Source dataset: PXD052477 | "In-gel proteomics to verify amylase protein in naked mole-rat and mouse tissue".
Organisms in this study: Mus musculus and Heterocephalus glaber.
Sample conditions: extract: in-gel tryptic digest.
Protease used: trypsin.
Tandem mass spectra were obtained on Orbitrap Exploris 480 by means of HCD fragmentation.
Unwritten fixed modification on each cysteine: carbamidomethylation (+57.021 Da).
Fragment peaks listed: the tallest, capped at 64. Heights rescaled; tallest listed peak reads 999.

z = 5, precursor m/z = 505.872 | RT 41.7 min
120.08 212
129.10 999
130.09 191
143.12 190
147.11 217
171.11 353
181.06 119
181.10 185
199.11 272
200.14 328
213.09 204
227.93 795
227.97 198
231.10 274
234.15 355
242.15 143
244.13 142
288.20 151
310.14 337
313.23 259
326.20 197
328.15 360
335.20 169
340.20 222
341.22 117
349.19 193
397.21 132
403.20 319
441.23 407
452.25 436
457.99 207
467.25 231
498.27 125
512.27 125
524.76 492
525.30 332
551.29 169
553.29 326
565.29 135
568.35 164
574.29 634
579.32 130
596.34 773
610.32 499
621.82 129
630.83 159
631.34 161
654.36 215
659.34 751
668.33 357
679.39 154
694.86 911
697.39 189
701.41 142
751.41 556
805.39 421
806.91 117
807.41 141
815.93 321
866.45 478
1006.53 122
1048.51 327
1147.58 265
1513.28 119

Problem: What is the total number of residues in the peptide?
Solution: Residues: 24.

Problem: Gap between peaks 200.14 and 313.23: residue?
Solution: Difference 113.09, in line with leucine or isoleucine (L/I) (residue mass 113.08).

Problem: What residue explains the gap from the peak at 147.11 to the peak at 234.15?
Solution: The step is 87.04; serine (S) has residue mass 87.03 and matches it.

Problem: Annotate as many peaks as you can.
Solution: 120.08 (Imm-F) | 129.10 (y1-H2O) | 130.09 (y1-NH3) | 143.12 (int GL-CO) | 147.11 (y1) | 171.11 (int GL) | 181.10 (int TP-H2O) | 199.11 (int TP) | 200.14 (b2) | 213.09 (int PD) | 231.10 (int TE) | 234.15 (y2) | 242.15 (int LAG) | 244.13 (int DK) | 310.14 (int PTE-H2O) | 313.23 (b3) | 328.15 (int PTE) | 340.20 (b7-H2O++) | 349.19 (b7++) | 397.21 (int LPDA) | 403.20 (y7++) | 441.23 (int PTEL) | 452.25 (y4) | 467.25 (y8++) | 512.27 (int PTELA) | 524.76 (y9++) | 525.30 (b5) | 565.29 (y10-H2O++) | 568.35 (a6) | 574.29 (y10++) | 579.32 (b6-NH3) | 596.34 (b6) | 610.32 (y17+++) | 621.82 (y11-H2O++) | 630.83 (y11++) | 659.34 (y12++) | 668.33 (y6) | 679.39 (b7-H2O) | 694.86 (y13++) | 697.39 (b7) | 751.41 (y14++) | 805.39 (y7) | 806.91 (y15-H2O++) | 807.41 (y15-NH3++) | 815.93 (y15++) | 866.45 (y16++) | 1006.53 (b10-H2O) | 1048.51 (y9) | 1147.58 (y10)

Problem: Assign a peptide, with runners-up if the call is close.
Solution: {"AKLPDATPTELAGLVDKHSEFASK": "high"}

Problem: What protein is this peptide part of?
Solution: Vitamin D-binding protein (GW7_21108, G5BE53, Heterocephalus glaber), residues 428 to 451 (not unique: other genes encoding it, 1).

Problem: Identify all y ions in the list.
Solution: y1, y2, y4, y6, y7, y8, y9, y10, y11, y12, y13, y14, y15, y16 and y17.

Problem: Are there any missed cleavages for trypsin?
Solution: 2 skipped, after K2 and K17.